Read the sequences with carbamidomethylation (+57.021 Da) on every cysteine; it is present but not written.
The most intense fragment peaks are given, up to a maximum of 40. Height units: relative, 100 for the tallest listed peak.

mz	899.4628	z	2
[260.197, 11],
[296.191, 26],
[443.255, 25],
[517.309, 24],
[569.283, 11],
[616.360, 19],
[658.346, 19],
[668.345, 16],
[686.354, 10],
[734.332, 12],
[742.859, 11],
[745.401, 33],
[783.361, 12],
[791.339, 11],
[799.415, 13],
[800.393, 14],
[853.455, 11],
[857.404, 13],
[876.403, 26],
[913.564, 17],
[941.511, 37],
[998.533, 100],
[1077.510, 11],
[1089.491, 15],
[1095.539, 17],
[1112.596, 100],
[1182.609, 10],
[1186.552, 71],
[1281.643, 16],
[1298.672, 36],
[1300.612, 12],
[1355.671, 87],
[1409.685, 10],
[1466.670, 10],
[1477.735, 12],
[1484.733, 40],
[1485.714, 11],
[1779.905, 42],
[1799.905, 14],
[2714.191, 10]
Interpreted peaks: 260.197 (y2 +IK), 517.309 (y4 +EQ), 616.360 (y5 +V), 745.401 (y6 +E), 941.511 (y8 +PV), 998.533 (y9 +G), 1112.596 (y10 +N), 1298.672 (y11 +W), 1355.671 (y12 +G), 1484.733 (y13 +E), 742.859 (y13 2+), 799.415 (y14 2+ +I), 443.255 (b4), 686.354 (b6 +GW), 800.393 (b7 +N), 857.404 (b8 +G), 1182.609 (b11 +PVE), 1281.643 (b12 +V), 1095.539 (y10-NH3), 1466.670 (y13-H2O), 734.332 (y13-NH3 2+), 296.191 (b3-H2O), 668.345 (b6-H2O), 783.361 (b7-NH3), 658.346 (a6), 1485.714 (y13 13C)
Possible peptides:
- VTIEGWNGPVEVEQIK | secure, 99%
Mods: none
Calculated mass: 1796.9309 Da
Precursor mass error: -11.0 ppm
Share of listed intensity explained: 72%
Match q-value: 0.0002
From protein: Uracil phosphoribosyltransferase (upp, A6TCB0)
Observed mass: 1796.911 Da

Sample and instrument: Species sampled: Klebsiella pneumoniae subsp. pneumoniae KP5-1. Cleaved with trypsin. Spectrometer: TripleTOF 5600.